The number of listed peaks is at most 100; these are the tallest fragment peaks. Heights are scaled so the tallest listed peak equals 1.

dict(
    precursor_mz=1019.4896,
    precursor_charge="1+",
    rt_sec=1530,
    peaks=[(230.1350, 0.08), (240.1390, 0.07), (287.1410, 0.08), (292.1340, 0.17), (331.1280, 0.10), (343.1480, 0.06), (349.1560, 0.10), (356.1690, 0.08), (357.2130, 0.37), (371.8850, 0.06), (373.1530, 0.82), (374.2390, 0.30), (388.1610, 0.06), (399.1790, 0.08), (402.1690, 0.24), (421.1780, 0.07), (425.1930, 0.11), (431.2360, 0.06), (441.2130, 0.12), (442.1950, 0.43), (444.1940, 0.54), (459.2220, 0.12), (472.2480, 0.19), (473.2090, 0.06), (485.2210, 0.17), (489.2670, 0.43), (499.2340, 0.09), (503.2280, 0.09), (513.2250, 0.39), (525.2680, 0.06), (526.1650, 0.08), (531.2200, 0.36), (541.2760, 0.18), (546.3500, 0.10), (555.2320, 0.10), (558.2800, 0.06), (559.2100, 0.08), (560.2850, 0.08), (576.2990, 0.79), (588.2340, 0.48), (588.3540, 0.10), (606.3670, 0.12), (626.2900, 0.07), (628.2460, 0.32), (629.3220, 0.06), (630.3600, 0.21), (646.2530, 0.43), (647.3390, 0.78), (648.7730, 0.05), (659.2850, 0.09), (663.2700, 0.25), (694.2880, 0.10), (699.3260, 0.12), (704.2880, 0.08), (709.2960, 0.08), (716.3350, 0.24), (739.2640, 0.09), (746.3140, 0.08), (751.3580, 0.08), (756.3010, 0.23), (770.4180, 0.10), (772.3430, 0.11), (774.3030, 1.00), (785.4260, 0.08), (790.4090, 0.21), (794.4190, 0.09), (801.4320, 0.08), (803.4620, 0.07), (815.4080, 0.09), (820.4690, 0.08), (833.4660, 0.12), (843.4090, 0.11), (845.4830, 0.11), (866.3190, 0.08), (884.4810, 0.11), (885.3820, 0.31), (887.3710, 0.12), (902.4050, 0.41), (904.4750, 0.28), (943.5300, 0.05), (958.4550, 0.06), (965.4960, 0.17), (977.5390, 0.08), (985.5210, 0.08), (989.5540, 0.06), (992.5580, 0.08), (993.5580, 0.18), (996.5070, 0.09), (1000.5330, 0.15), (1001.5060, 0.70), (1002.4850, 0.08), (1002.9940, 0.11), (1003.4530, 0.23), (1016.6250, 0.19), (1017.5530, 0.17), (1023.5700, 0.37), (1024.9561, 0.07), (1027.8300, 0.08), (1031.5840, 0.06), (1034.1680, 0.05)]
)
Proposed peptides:
#1 DAWASDQKV (confidence 0.99)
Modifications: none
Elemental formula: C44H66N12O16
Monoisotopic mass: 1018.4720 Da
Error: +10.2 ppm
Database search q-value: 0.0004
Protein match: VPS35 endosomal protein-sorting factor-like (VPS35L, Q7Z3J2)
Location: 197-205
Neutral mass: 1018.482 Da
Identified fragments:
y3	374.24
y4	489.27
y5	576.30
y6	647.34
y8	904.48
b3	373.15
b4	444.19
b5	531.22
b6	646.25
b7	774.30
b8	902.41
y4-NH3	472.25
y5-H2O	558.28
y6-H2O	629.32
y7-H2O	815.41
b5-H2O	513.23
b6-H2O	628.25
b7-H2O	756.30
b8-NH3	885.38
a5	503.23
a7	746.31
p-NH3	1002.49
int(SDQ)	331.13
int(ASDQ)	402.17
int(SDQK)	459.22

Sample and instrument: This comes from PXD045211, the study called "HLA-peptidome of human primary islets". The sample derives from Homo sapiens. The sample: material: pancreatic islets; clinical group: non-diabetic donor; treatment: none (untreated); extract: HLA class I-bound peptides (W6/32 immunoprecipitation). Data were acquired on peptides that had not been treated with a protease. The experiment used timsTOF SCP as its mass spectrometer.